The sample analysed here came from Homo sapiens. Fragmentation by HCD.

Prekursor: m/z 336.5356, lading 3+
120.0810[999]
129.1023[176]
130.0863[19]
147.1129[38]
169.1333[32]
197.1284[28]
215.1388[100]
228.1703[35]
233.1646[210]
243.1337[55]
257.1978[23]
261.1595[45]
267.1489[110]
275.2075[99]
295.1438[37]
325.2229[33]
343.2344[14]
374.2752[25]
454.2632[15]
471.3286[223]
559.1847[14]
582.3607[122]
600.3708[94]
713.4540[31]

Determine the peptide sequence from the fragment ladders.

The neutral mass is 1006.585 Da for the 3+ precursor at m/z 336.5356.

The y-ion series, read from the C-terminus, with a start of 19.018 (water plus a proton):
y1 147.1129: +128.0951 = K
y2 275.2075: +128.0946 = K
y3 374.2752: +99.0677 = V
y4 471.3286: +97.0534 = P
y5 600.3708: +129.0422 = E
y6 713.4540: +113.0832 = L/I
From the final y ion to the full peptide (MH+): 294.14 = a gap consistent with F + F

From these steps alone: (294.14 Da)LEPVKK. L is written for L/I.

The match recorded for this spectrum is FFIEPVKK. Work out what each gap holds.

- FF: calculated 294.137, observed 294.14
Peptide mass: 1006.585 Da (calculated).

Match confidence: 0.99
Interpreted peaks: 147.1129 (y1), 275.2075 (y2), 374.2752 (y3), 471.3286 (y4), 600.3708 (y5), 713.4540 (y6), 295.1438 (b2), 129.1023 (y1-H2O), 130.0863 (y1-NH3), 257.1978 (y2-H2O), 582.3607 (y5-H2O), 267.1489 (a2), 169.1333 (int PV-CO), 197.1284 (int PV), 215.1388 (int IE-CO), 228.1703 (int VK), 233.1646 (int FI-CO), 243.1337 (int IE), 261.1595 (int FI), 325.2229 (int PVK), 454.2632 (int EPVK), 120.0810 (imm F)